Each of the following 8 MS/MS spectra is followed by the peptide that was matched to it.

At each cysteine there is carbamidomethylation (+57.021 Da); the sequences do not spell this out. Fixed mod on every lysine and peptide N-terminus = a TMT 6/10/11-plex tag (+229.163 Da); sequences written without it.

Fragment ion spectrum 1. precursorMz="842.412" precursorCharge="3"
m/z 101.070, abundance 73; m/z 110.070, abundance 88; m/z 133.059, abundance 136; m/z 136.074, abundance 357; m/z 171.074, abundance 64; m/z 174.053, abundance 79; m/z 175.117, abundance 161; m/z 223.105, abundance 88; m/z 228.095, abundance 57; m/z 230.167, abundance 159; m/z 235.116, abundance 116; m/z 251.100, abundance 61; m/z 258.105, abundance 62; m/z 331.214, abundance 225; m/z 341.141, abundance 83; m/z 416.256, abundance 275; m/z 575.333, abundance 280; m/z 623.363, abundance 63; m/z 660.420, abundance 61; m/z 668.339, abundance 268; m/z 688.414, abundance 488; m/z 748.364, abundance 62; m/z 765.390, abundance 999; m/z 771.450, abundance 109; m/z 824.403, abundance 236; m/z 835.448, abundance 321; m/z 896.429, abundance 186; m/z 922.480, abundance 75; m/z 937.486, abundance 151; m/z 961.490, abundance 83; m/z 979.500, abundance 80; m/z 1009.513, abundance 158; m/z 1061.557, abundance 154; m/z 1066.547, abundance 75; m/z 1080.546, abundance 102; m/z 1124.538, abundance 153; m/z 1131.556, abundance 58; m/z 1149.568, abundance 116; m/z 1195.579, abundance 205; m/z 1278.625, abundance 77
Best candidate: TPFLM[Oxidation]SGTSYADLMPHDLQR
How sure: 0.99
Close rivals: none found
Calculated monoisotopic mass: 2524.2293 Da
Precursor neutral mass: 2524.214 Da
Fragment annotation:
m/z 101.070: Q immonium
m/z 110.070: H immonium
m/z 136.074: Y immonium
m/z 175.117: y1
m/z 223.105: internal-SY-CO
m/z 230.167: cleaved tag
m/z 235.116: internal-PH
m/z 251.100: internal-SY
m/z 331.214: b1
m/z 416.256: y3
m/z 575.333: b3
m/z 660.420: a4
m/z 668.339: y5
m/z 688.414: b4
m/z 748.364: y6-NH3
m/z 765.390: y6
m/z 771.450: b5-CH4SO
m/z 835.448: b5
m/z 896.429: y7
m/z 922.480: b6
m/z 961.490: b7-H2O
m/z 979.500: b7
m/z 1009.513: y8
m/z 1080.546: b8
m/z 1124.538: y9
m/z 1149.568: b9-H2O
m/z 1195.579: y10

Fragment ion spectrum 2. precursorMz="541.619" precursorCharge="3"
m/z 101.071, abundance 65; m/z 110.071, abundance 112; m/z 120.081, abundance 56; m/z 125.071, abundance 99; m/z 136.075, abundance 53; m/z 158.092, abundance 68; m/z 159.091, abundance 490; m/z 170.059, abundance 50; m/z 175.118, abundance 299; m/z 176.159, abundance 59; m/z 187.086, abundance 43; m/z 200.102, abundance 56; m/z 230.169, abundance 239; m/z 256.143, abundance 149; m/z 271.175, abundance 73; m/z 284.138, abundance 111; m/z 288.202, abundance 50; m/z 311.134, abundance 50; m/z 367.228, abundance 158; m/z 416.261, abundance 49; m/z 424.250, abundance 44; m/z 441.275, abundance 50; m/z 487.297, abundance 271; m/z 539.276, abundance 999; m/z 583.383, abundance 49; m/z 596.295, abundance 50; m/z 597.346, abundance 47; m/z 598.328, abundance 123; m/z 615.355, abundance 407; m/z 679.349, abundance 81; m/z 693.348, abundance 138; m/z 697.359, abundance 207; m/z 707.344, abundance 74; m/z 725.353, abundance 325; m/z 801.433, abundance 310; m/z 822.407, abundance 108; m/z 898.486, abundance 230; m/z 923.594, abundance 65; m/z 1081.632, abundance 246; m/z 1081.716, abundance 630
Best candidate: HGDWPWQAQLR
How sure: 0.99
Close rivals: none found
Calculated monoisotopic mass: 1621.8316 Da
Precursor neutral mass: 1621.835 Da
Fragment annotation:
m/z 101.071: Q immonium
m/z 110.071: H immonium
m/z 158.092: y1-NH3
m/z 159.091: W immonium
m/z 175.118: y1
m/z 200.102: internal-QA
m/z 230.169: cleaved tag
m/z 256.143: internal-WP-CO
m/z 271.175: y2-NH3
m/z 284.138: internal-WP
m/z 288.202: y2
m/z 367.228: b1
m/z 416.261: y3
m/z 424.250: b2
m/z 487.297: y4
m/z 539.276: b3
m/z 598.328: y5-NH3
m/z 615.355: y5
m/z 697.359: a4
m/z 707.344: b4-H2O
m/z 725.353: b4
m/z 801.433: y6
m/z 822.407: b5
m/z 898.486: y7

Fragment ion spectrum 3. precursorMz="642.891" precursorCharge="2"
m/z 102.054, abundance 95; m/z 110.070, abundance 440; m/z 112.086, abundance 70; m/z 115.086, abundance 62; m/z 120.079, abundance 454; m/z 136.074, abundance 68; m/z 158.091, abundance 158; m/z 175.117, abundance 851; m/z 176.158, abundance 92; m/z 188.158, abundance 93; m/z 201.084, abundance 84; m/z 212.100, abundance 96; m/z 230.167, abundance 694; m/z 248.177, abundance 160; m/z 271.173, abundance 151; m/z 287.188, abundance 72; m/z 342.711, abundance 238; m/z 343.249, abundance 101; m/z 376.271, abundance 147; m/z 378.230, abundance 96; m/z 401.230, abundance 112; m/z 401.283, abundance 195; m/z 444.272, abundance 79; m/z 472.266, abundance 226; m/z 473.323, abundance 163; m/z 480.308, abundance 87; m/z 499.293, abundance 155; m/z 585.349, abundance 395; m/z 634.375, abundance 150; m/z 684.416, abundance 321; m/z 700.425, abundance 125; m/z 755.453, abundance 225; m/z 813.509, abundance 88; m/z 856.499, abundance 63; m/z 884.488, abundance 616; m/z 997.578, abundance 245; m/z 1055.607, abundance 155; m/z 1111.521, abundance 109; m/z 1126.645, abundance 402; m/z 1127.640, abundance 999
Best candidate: GNAIVAELLR
How sure: 0.99
Close rivals: none found
Calculated monoisotopic mass: 1283.7764 Da
Precursor neutral mass: 1283.767 Da
Fragment annotation:
m/z 102.054: E immonium
m/z 112.086: R-NH3 immonium
m/z 158.091: y1-NH3
m/z 175.117: y1
m/z 201.084: internal-AE
m/z 230.167: cleaved tag
m/z 271.173: y2-NH3
m/z 287.188: b1
m/z 401.230: b2
m/z 401.283: y3
m/z 444.272: a3
m/z 472.266: b3
m/z 585.349: b4
m/z 634.375: parent-NH3 2+
m/z 684.416: b5
m/z 700.425: y6
m/z 755.453: b6
m/z 813.509: y7
m/z 856.499: a7
m/z 884.488: b7
m/z 997.578: b8

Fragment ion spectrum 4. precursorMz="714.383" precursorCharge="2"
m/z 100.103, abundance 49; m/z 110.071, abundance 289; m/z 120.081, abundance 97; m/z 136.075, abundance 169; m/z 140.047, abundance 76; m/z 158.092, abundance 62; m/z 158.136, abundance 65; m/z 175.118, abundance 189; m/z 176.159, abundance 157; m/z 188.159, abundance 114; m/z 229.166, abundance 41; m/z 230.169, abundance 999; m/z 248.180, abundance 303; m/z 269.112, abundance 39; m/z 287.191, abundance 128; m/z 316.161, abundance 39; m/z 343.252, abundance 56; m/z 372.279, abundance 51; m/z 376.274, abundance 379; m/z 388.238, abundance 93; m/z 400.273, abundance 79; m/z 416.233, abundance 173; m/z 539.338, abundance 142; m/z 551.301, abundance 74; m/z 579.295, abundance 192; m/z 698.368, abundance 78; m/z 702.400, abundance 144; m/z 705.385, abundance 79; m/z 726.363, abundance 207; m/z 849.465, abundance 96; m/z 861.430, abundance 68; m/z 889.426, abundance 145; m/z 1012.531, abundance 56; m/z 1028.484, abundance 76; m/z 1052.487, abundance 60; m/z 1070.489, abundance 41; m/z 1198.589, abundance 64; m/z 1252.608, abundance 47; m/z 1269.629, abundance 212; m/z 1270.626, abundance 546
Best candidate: GEYFYYK
How sure: 0.99
Close rivals: none found
Calculated monoisotopic mass: 1426.7538 Da
Precursor neutral mass: 1426.751 Da
Fragment annotation:
m/z 120.081: F immonium
m/z 136.075: Y immonium
m/z 230.169: cleaved tag
m/z 287.191: b1
m/z 376.274: y1
m/z 388.238: a2
m/z 416.233: b2
m/z 539.338: y2
m/z 551.301: a3
m/z 579.295: b3
m/z 698.368: a4
m/z 702.400: y3
m/z 726.363: b4
m/z 849.465: y4
m/z 861.430: a5
m/z 889.426: b5
m/z 1012.531: y5
m/z 1052.487: b6

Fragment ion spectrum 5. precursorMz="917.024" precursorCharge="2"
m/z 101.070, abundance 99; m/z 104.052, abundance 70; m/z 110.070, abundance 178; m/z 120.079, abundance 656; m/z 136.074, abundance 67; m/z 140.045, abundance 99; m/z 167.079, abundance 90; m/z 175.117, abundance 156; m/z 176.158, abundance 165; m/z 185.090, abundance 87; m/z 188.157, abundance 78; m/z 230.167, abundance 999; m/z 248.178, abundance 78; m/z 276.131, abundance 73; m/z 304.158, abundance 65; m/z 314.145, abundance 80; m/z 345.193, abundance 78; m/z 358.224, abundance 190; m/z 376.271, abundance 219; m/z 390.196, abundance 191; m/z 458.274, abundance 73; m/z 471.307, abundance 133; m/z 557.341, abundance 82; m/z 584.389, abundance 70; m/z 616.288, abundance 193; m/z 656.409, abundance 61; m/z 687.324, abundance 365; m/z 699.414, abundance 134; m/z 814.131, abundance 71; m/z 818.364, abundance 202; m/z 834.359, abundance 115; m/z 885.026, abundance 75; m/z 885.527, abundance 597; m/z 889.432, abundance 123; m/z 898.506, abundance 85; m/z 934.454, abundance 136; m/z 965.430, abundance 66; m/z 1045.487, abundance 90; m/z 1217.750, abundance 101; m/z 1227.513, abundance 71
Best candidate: QLLDQAIVM[Oxidation]AEK
How sure: 0.90
Close rivals: none found
Calculated monoisotopic mass: 1832.0483 Da
Precursor neutral mass: 1832.033 Da
Fragment annotation:
m/z 101.070: Q immonium
m/z 104.052: M immonium
m/z 230.167: cleaved tag
m/z 358.224: b1
m/z 376.271: y1
m/z 471.307: b2
m/z 584.389: b3
m/z 699.414: b4
m/z 885.026: parent-CH4SO 2+
m/z 898.506: b6

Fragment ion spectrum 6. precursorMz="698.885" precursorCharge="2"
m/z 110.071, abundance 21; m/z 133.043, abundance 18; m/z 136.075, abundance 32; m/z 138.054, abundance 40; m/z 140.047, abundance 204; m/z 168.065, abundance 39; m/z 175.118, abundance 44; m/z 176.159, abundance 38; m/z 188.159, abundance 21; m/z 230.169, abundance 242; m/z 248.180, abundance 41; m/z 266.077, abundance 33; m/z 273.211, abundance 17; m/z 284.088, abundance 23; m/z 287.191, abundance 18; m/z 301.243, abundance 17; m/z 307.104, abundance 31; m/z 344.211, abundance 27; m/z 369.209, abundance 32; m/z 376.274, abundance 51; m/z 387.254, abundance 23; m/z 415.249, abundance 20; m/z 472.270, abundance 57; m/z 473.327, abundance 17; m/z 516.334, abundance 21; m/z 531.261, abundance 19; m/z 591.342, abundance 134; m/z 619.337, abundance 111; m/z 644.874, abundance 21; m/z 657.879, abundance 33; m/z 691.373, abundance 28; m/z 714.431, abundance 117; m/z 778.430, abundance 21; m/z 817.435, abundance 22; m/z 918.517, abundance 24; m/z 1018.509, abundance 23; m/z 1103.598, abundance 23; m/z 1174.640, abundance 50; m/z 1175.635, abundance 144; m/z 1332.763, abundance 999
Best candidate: GGAGFPTGM[Oxidation]K
How sure: 0.90
Close rivals: none found
Calculated monoisotopic mass: 1395.7586 Da
Precursor neutral mass: 1395.755 Da
Fragment annotation:
m/z 230.169: cleaved tag
m/z 287.191: b1
m/z 344.211: b2
m/z 376.274: y1
m/z 387.254: a3
m/z 415.249: b3
m/z 472.270: b4
m/z 516.334: y3-CH4SO
m/z 591.342: a5
m/z 619.337: b5
m/z 714.431: y5-CH4SO
m/z 778.430: y5
m/z 817.435: b7
m/z 918.517: y7-CH4SO

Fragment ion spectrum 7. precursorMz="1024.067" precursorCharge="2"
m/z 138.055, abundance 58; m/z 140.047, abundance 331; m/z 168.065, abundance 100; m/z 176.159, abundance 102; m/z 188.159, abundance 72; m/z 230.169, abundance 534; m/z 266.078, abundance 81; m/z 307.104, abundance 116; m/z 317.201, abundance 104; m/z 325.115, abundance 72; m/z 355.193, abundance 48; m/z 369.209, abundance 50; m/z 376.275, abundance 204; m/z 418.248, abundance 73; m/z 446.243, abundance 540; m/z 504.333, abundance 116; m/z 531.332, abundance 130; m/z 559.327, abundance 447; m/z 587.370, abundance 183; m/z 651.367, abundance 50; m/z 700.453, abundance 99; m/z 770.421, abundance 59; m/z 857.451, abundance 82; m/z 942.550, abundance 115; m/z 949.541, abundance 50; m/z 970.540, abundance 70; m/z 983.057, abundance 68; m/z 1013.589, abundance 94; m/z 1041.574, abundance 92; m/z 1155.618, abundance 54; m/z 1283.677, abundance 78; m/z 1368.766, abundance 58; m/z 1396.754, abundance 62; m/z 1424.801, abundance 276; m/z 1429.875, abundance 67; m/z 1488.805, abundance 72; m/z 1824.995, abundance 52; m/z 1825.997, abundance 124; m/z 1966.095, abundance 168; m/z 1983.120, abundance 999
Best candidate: SELPNSLANQIM[Oxidation]QK
How sure: 0.99
Close rivals: none found
Calculated monoisotopic mass: 2046.1185 Da
Precursor neutral mass: 2046.119 Da
Fragment annotation:
m/z 230.169: cleaved tag
m/z 317.201: b1
m/z 376.275: y1
m/z 418.248: a2
m/z 446.243: b2
m/z 504.333: y2
m/z 531.332: a3
m/z 559.327: b3
m/z 587.370: y3-CH4SO
m/z 651.367: y3
m/z 700.453: y4-CH4SO
m/z 770.421: b5
m/z 857.451: b6
m/z 942.550: y6-CH4SO
m/z 970.540: b7
m/z 1013.589: y7-CH4SO
m/z 1041.574: b8
m/z 1155.618: b9
m/z 1283.677: b10
m/z 1368.766: a11
m/z 1396.754: b11
m/z 1424.801: y11-CH4SO
m/z 1488.805: y11

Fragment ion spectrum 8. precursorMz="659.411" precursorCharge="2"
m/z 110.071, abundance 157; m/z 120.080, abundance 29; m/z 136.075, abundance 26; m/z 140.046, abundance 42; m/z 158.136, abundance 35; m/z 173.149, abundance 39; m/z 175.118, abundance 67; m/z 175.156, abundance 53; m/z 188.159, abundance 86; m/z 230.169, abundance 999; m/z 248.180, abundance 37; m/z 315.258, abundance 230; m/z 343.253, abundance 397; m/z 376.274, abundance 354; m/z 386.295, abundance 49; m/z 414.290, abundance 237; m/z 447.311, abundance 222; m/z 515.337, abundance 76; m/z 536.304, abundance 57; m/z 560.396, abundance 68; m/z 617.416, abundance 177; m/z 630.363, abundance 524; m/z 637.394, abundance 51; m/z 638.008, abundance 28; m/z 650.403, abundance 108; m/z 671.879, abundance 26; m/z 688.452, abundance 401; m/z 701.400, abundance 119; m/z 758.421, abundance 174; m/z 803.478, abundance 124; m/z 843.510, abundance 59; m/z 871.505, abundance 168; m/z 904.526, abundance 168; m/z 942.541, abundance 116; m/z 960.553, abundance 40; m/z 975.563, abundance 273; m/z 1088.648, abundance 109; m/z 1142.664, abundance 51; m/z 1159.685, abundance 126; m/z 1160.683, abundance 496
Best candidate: LATDAGLAK
How sure: 0.99
Close rivals: none found
Calculated monoisotopic mass: 1316.8069 Da
Precursor neutral mass: 1316.807 Da
Fragment annotation:
m/z 230.169: cleaved tag
m/z 315.258: a1
m/z 343.253: b1
m/z 376.274: y1
m/z 386.295: a2
m/z 414.290: b2
m/z 447.311: y2
m/z 515.337: b3
m/z 560.396: y3
m/z 617.416: y4
m/z 630.363: b4
m/z 650.403: parent-H2O 2+
m/z 688.452: y5
m/z 701.400: b5
m/z 758.421: b6
m/z 803.478: y6
m/z 843.510: a7
m/z 871.505: b7
m/z 904.526: y7
m/z 942.541: b8
m/z 975.563: y8

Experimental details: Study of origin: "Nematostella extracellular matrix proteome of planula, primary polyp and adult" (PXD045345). Sample: Nematostella vectensis. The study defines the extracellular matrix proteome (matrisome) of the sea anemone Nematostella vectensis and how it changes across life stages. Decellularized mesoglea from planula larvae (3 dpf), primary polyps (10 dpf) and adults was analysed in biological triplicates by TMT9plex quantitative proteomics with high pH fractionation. Digested with trypsin. MS instrument: Q Exactive.